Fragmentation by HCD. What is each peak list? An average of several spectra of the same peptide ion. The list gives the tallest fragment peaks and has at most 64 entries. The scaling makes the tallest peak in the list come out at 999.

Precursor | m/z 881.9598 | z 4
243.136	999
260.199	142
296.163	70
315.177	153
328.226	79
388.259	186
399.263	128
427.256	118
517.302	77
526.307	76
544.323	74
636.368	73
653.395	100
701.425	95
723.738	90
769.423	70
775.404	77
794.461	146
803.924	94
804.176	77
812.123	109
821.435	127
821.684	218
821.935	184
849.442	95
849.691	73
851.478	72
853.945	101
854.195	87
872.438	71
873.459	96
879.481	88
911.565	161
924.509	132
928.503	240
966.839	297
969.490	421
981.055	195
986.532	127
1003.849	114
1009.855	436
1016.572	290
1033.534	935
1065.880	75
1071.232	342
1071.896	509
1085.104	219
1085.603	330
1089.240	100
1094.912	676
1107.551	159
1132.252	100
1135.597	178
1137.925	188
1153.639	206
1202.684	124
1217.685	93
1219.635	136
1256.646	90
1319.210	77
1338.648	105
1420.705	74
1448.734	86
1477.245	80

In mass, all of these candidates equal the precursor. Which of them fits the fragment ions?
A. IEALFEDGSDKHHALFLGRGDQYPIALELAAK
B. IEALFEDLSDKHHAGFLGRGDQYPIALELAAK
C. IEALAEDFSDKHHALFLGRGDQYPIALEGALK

The answer is C. b and y ions matched in the spectrum: 6 for A, 7 for B and 26 for C.

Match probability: 99%
Fragment annotation: {"b2": 243.136, "y28 3+": 1033.534, "y30 3+": 1094.912, "y27 3+": 1009.855, "b17 2+": 969.490, "y29 3+": 1071.232, "y20 2+ M+1": 1085.603, "y26 3+": 966.839, "y19 2+": 1016.572, "y25 3+": 928.503, "y20 2+": 1085.104, "y30 4+ M+1": 821.684, "y21 2+": 1153.639, "y18 2+": 981.055, "y31 3+": 1137.925, "y4": 388.259, "y30 4+ M+2": 821.935, "y9": 911.565, "y2": 260.199, "y17 2+": 924.509, "a4": 399.263, "y30 4+": 821.435, "y11": 1202.684, "b4": 427.256, "y22 3+": 812.123, "b12-H2O": 1338.648, "y7": 701.425, "y22 2+": 1217.685, "y20 3+": 723.738, "y24 3+": 879.481, "y5": 517.302, "y21 3+": 769.423, "b3-H2O": 296.163}